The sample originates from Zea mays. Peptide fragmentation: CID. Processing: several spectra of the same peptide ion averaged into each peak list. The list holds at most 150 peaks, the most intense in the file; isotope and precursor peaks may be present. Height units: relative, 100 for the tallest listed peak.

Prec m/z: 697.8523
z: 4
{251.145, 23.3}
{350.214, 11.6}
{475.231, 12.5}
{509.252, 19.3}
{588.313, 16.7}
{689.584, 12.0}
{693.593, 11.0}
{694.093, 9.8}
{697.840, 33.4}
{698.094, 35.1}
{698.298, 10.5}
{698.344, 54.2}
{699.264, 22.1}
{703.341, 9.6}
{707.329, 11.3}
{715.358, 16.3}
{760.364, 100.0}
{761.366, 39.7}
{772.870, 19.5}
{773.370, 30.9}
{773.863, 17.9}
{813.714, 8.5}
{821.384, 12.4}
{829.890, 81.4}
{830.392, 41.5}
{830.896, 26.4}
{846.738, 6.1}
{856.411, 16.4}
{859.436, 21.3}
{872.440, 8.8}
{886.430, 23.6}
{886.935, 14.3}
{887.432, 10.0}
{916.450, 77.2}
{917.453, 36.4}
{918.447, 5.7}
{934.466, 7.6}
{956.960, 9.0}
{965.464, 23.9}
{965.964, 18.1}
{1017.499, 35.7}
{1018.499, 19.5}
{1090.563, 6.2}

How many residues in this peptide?
Number of residues: 24.

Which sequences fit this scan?
LHVNQDNLRPNQDNLTGVGDIHYR
Confidence: 99%

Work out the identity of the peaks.
y6 (760.364), b14²⁺ (829.890), y8 (916.450), prec⁴⁺ M+2 (698.344), b14²⁺ M+1 (830.392), y6 M+1 (761.366), y8 M+1 (917.453), y9 (1017.499), prec⁴⁺ M+1 (698.094), prec⁴⁺ (697.840), b13²⁺ M+1 (773.370), b14²⁺ M+2 (830.896), b17²⁺ (965.464), b15²⁺ (886.430), b2 (251.145), y7 (859.436), b13²⁺ (772.870), y9 M+1 (1018.499), y9²⁺ (509.252), b17²⁺ M+1 (965.964), b13²⁺ M+2 (773.863), y4 (588.313), b12²⁺ (715.358), b15²⁺ M+1 (886.935), y3 (475.231), b7 (821.384), b3 (350.214), b6 (707.329), prec-NH3⁴⁺ (693.593), b15²⁺ M+2 (887.432), y5 (703.341), b17-NH3²⁺ (956.960), y21³⁺ (813.714), b8 (934.466), b9 (1090.563), y22³⁺ (846.738), y8 M+2 (918.447)

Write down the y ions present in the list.
y3, y4, y5, y6, y7, y8, y9, y21 and y22.

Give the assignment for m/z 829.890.
Identity of m/z 829.890: b14²⁺ - the first 14 residues (LHVNQDNLRPNQDN), charge 2+.